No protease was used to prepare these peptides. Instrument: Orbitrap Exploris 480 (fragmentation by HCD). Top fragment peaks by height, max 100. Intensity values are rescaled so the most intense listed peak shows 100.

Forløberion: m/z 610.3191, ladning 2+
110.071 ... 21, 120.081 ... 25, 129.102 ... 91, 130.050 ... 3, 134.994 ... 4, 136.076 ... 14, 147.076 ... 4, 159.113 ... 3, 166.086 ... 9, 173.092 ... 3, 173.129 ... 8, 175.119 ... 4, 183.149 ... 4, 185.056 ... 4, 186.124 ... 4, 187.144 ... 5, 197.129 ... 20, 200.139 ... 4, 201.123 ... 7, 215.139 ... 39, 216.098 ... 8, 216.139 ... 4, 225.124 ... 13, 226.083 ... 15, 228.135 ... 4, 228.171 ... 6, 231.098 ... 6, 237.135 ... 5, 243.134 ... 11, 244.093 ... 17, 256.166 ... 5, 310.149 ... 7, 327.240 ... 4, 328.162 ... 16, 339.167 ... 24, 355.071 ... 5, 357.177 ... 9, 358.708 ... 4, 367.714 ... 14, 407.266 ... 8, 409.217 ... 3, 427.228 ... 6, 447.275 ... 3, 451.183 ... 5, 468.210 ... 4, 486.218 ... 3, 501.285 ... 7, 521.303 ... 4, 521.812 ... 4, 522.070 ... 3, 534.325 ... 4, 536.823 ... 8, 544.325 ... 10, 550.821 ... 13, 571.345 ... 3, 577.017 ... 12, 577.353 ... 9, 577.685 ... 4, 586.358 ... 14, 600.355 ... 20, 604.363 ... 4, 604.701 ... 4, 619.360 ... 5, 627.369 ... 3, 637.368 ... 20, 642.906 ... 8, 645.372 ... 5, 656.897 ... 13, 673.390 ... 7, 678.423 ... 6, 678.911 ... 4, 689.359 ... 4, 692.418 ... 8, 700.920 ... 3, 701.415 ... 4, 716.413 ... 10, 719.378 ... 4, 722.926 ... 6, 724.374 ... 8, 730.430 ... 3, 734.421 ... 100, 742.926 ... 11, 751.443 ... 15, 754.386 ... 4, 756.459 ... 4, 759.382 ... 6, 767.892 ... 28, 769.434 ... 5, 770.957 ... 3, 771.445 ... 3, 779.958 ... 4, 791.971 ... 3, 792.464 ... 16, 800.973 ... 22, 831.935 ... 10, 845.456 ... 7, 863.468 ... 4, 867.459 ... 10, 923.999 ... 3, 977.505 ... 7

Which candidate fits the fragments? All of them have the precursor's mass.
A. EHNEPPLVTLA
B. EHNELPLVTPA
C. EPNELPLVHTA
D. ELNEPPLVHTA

The answer is D, ELNEPPLVHTA.

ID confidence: 0.99
Ion assignments:
- H immonium, 110.071
- y2-18, 173.092
- a2, 215.139
- b2-18, 225.124
- b2, 243.134
- y3-18, 310.149
- y3, 328.162
- b3-18, 339.167
- b3, 357.177
- y7-18^2, 358.708
- y7^2, 367.714
- int. PPLV, 407.266
- y4-18, 409.217
- y4, 427.228
- int. PLVH, 447.275
- b4-18, 468.210
- b4, 486.218
- int. PPLVH, 544.325
- y6-18, 619.360
- y6, 637.368
- int. PPLVHT, 645.372
- y7-18, 716.413
- y7, 734.421
- y8-18, 845.456
- y8, 863.468
- y9, 977.505